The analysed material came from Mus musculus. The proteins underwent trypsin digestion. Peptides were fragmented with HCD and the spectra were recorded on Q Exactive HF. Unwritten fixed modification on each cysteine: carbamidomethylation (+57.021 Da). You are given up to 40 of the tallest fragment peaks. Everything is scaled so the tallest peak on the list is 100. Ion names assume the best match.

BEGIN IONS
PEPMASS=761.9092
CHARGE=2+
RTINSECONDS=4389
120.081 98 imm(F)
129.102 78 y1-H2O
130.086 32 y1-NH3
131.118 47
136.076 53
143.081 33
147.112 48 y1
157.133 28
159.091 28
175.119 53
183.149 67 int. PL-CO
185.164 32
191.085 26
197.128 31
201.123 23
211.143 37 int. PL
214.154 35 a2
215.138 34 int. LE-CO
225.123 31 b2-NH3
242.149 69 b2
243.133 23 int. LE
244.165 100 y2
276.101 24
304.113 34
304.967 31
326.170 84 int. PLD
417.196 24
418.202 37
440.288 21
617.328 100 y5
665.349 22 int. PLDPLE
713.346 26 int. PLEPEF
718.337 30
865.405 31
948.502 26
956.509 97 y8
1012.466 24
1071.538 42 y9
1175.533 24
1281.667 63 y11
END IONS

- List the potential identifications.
  IQPLDPLEPEFPK
Estimated confidence: 0.99
Alternatives: none in contention

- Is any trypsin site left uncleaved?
  Missed sites: 0.

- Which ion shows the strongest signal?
  That's y2 at m/z 244.165, in other words the last 2 residues (PK), charge 1+.

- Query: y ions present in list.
  y1, y2, y5, y8, y9 and y11.